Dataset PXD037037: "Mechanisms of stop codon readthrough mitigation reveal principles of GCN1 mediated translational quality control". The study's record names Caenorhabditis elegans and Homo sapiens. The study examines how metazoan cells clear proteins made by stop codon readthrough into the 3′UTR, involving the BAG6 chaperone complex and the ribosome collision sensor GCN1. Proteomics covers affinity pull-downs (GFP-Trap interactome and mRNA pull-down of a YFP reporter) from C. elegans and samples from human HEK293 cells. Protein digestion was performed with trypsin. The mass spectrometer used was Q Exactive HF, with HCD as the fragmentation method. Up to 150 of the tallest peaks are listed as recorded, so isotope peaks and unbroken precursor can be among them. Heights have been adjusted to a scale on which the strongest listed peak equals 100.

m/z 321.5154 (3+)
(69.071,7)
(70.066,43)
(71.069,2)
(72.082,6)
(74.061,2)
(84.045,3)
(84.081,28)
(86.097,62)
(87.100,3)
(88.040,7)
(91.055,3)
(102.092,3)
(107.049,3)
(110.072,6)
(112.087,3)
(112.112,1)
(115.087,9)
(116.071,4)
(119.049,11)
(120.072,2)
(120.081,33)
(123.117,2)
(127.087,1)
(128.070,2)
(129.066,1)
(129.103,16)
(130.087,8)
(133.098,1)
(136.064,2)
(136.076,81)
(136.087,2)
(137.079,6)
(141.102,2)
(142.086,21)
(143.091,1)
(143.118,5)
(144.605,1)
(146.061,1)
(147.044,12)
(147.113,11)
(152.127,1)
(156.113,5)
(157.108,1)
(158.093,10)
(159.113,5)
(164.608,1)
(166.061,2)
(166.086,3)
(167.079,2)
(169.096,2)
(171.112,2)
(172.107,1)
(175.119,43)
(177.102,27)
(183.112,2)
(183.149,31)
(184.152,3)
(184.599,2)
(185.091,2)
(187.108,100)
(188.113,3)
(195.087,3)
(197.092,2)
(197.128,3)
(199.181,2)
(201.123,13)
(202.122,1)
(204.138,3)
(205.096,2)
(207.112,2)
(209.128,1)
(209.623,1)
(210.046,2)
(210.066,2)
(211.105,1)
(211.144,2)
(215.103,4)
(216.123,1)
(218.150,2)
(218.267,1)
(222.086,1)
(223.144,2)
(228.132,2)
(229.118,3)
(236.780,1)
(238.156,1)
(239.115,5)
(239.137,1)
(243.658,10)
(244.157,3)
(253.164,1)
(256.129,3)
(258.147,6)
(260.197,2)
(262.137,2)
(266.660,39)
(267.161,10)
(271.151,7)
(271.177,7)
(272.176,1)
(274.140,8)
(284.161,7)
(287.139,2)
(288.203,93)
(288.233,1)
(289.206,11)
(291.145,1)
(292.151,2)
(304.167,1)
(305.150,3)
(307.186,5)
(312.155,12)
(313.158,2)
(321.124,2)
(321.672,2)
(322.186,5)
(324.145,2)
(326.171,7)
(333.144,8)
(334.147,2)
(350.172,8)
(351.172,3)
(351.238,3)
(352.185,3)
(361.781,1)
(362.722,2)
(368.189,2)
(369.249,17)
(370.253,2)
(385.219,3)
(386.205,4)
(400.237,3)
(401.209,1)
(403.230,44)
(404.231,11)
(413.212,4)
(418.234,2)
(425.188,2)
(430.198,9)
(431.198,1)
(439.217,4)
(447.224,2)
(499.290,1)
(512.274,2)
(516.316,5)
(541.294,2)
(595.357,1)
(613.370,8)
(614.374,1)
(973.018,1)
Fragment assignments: 288.203 (y2), 136.076 (Imm-Y), 86.097 (Imm-L/I), 403.230 (y3), 175.119 (y1), 70.066 (Imm-P), 183.149 (int PI-CO), 201.123 (int ID-CO), 404.231 (y3 M+1), 289.206 (y2 M+1), 267.161 (y6 3+), 158.093 (y1-NH3), 430.198 (b3-NH3), 333.144 (b2-NH3), 613.370 (y5), 350.172 (b2), 326.171 (int PID), 271.177 (y2-NH3), 284.161 (int K(cm)P), 88.040 (Imm-D), 137.079 (Imm-Y M+1), 516.316 (y4), 307.186 (y5 2+), 386.205 (y3-NH3), 229.118 (int ID), 385.219 (y3-H2O), 184.152 (int PI-CO M+1), 400.237 (y6 2+), 112.087 (Imm-R-NH3), 87.100 (Imm-L/I M+1), 351.172 (b2 M+1), 512.274 (int K(cm)PID), 334.147 (b2-NH3 M+1), 71.069 (Imm-P M+1), 211.144 (int PI), 447.224 (b3), 499.290 (y4-NH3), 595.357 (y5-H2O), 614.374 (y5 M+1), 431.198 (b3-NH3 M+1), 157.108 (y1-H2O), 144.605 (y2 2+)
First choice: YK(cm)PIDLR 75%